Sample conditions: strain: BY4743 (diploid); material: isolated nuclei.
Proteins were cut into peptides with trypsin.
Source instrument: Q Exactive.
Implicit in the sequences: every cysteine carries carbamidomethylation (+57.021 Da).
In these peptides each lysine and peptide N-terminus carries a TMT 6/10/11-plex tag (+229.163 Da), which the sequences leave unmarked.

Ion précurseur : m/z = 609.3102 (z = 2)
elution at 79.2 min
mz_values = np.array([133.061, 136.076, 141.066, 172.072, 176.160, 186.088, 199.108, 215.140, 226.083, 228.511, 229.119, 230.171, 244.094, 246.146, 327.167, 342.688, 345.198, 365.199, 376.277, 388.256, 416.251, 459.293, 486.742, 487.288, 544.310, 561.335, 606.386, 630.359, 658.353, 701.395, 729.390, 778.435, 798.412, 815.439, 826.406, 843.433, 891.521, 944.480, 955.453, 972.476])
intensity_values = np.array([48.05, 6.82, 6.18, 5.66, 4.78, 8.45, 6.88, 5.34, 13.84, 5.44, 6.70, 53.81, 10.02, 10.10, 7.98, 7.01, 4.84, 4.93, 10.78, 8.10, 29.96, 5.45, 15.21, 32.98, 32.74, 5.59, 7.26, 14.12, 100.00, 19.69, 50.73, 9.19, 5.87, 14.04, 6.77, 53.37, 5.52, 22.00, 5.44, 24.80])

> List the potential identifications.
WAGNANELN
How sure: confident, 99%

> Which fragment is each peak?
m/z 133.061: y1
m/z 246.146: y2
m/z 416.251: b1
m/z 487.288: b2
m/z 544.310: b3
m/z 658.353: b4
m/z 729.390: b5
m/z 843.433: b6
m/z 972.476: b7
m/z 229.119: y2-NH3
m/z 826.406: b6-NH3
m/z 955.453: b7-NH3
m/z 388.256: a1
m/z 459.293: a2
m/z 630.359: a4
m/z 701.395: a5
m/z 815.439: a6
m/z 944.480: a7
m/z 172.072: GN internal
m/z 186.088: NA internal
m/z 226.083: NE-H2O internal
m/z 244.094: NE internal
m/z 230.171: intact tag

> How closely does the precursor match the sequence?
By calculation the m/z is 609.3092, which means an error of +1.6 ppm.

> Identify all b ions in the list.
b1, b2, b3, b4, b5, b6 and b7.

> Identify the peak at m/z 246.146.
m/z 246.146 is due to y2, that is, the last 2 residues (LN), charge 1+.

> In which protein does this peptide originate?
Pyruvate decarboxylase isozyme 2 (PDC5, P16467), residues 45 to 53 (other genes whose proteins hold it: 2).